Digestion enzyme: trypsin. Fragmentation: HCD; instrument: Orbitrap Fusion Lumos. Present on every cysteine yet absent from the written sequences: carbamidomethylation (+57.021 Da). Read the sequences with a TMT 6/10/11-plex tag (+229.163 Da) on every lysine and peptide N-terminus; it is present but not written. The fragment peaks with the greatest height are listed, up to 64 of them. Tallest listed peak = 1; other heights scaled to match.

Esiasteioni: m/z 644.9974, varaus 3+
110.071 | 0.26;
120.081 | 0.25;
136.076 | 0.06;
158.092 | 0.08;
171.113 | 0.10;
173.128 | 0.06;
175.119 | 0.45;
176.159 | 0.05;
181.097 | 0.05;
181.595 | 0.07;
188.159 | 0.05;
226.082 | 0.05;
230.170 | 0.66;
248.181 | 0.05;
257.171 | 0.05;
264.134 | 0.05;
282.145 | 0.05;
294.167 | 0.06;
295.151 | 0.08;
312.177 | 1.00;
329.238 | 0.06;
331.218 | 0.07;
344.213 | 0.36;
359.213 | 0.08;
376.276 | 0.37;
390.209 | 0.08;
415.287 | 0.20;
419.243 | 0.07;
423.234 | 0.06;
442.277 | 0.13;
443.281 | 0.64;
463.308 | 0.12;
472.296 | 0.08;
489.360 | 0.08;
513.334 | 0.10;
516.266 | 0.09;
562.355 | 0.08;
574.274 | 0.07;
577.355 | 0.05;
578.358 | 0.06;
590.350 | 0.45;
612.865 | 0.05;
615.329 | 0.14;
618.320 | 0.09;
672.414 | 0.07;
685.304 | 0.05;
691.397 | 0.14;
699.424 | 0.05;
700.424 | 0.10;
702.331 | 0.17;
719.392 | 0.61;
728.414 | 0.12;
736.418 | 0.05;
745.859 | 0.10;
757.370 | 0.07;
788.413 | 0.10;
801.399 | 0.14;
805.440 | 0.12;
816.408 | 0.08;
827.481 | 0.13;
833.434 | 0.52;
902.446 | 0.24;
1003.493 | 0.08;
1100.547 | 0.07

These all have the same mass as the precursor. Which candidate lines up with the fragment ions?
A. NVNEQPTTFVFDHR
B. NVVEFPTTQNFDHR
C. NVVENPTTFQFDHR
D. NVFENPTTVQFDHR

Result: D, NVFENPTTVQFDHR. Matches (b and y ions) = 6 for A, 6 for B, 7 for C and 14 for D.

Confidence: 99%
Peak annotations:
  110.071 immonium H
  120.081 immonium F
  158.092 y1-NH3
  175.119 y1
  230.170 cleaved tag
  294.167 y2-H2O
  295.151 y2-NH3
  312.177 y2
  344.213 b1
  415.287 a2
  443.281 b2
  562.355 a3
  574.274 y4
  590.350 b3
  685.304 y5-NH3
  691.397 a4
  702.331 y5
  719.392 b4
  745.859 y12(2+)
  801.399 y6
  805.440 a5
  816.408 b5-NH3
  833.434 b5
  902.446 y7
  1003.493 y8
  1100.547 y9